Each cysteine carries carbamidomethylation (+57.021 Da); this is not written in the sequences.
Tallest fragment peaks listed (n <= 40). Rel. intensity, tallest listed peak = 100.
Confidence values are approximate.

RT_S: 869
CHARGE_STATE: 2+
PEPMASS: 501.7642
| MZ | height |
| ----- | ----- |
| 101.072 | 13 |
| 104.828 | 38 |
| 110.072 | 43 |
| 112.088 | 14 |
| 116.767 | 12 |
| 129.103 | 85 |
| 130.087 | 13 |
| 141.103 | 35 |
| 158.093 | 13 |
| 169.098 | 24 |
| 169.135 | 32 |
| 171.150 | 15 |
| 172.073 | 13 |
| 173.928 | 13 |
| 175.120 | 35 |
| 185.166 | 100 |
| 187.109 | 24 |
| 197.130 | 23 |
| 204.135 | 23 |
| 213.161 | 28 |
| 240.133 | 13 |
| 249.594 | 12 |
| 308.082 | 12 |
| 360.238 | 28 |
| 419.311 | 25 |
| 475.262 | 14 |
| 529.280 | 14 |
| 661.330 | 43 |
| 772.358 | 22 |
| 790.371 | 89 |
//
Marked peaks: 175.120 -> y1 +R; 360.238 -> y3 +KG; 475.262 -> y4 +D; 661.330 -> y6 +AD; 790.371 -> y7 +E; 213.161 -> b2 +VI; 158.093 -> y1-17; 772.358 -> y7-18; 185.166 -> a2; 112.088 -> immonium R-17
Top hit: VIEADDKGR
Conf.: 99%
PTMs: none; Elemental formula: C41H71N13O16; Theoretical neutral mass: 1001.5142 Da; Precursor error: -0.3 ppm; Bond coverage: 5 of 8; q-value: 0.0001; Residues whose order the peaks leave open: V1-I2, A4-D5, K7-G8

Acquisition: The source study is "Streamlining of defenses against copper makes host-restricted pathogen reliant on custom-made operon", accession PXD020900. This sample is of Bordetella bronchiseptica origin. Sample conditions: material: cells; medium: Stainer-Scholte medium. Proteins were subjected to digestion with trypsin. The data come from Q Exactive.